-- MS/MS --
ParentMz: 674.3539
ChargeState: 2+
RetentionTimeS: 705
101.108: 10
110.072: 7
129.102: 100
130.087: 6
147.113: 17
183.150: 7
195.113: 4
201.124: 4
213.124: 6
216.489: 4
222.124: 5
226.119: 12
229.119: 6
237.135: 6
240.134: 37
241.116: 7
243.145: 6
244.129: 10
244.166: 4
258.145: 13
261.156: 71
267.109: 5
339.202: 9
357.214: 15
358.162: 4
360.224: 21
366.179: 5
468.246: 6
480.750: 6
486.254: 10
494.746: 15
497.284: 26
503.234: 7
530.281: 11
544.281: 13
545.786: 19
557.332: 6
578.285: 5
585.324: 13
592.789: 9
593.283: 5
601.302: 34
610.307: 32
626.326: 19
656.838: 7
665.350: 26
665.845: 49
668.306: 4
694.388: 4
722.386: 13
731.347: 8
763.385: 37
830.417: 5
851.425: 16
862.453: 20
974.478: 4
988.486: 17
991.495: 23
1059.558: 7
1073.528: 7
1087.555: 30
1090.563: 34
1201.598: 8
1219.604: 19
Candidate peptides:
- KEVEVHEHVNK (high)
Modifications: none; Molecular formula: C58H94N18O19; Monoisotopic mass: 1346.6943 Da; Taxon: Giardia duodenalis
Peak assignments: 101.108 (a1), 110.072 (imm(H)), 129.102 (y1-H2O), 130.087 (y1-NH3), 147.113 (y1), 201.124 (internal EV-CO), 229.119 (internal EV), 237.135 (internal VH), 240.134 (b2-H2O), 241.116 (b2-NH3), 243.145 (y2-H2O), 244.129 (y2-NH3), 258.145 (b2), 261.156 (y2), 267.109 (internal HE), 339.202 (b3-H2O), 357.214 (b3), 358.162 (internal EVE), 360.224 (y3), 366.179 (internal EVH), 468.246 (b4-H2O), 486.254 (b4), 494.746 (b8^2), 497.284 (y4), 503.234 (internal VHEH), 544.281 (b9^2), 545.786 (y9^2), 557.332 (a5), 585.324 (b5), 592.789 (b10-NH3^2), 601.302 (b10^2), 610.307 (y10^2), 626.326 (y5), 665.350 (p-H2O^2), 665.845 (p-NH3^2), 694.388 (a6), 722.386 (b6), 763.385 (y6), 851.425 (b7), 862.453 (y7), 974.478 (y8-NH3), 988.486 (b8), 991.495 (y8), 1059.558 (a9), 1073.528 (y9-NH3), 1087.555 (b9), 1090.563 (y9), 1201.598 (b10), 1219.604 (y10)

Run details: This sample is of Giardia duodenalis assemblage B origin. The sample: strain: WBC6; material: trophozoites; genotype: wild type (untransfected); medium: modified TYI-S-33. Digestion enzyme: trypsin. The measurements used Q Exactive HF as the mass spectrometer and HCD for fragmentation.